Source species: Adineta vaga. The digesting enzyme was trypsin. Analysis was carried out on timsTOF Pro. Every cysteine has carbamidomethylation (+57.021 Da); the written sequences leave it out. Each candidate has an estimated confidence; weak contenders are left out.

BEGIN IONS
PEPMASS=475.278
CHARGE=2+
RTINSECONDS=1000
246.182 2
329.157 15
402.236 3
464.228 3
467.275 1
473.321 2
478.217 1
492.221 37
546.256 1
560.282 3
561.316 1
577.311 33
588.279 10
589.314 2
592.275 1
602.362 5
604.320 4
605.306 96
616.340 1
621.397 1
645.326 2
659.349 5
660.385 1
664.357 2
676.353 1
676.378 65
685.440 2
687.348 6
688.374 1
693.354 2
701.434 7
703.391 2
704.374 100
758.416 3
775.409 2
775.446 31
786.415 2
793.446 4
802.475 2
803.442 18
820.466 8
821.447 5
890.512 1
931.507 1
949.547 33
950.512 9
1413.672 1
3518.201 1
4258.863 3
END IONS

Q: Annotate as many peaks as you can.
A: 246.18 y2 +VK, 621.40 y5 +YLV, 793.45 y7 +GD, 329.16 b3 +RGD, 492.22 b4 +Y, 605.31 b5 +L, 704.37 b6 +V, 803.44 b7 +V, 588.28 b5-NH3, 687.35 b6-NH3, 786.42 b7-NH3, 464.23 a4, 577.31 a5, 676.38 a6, 775.45 a7, 949.55 prec

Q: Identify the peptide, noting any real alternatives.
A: RGDYLVVK
Estimated probability: 99%

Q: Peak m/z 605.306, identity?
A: The annotation at m/z 605.306 is b5, which stands for the first 5 residues (RGDYL), charge 1+.

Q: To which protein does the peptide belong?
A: Eukaryotic translation initiation factor 3 subunit B (EDS130_LOCUS13620, A0A814ES39, Adineta ricciae), residues 425 to 432 (not unique: other genes encoding it, 6).

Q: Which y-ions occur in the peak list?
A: y2, y5 and y7.

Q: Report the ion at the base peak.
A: For m/z 704.374, the assignment is b6: the first 6 residues (RGDYLV), charge 1+.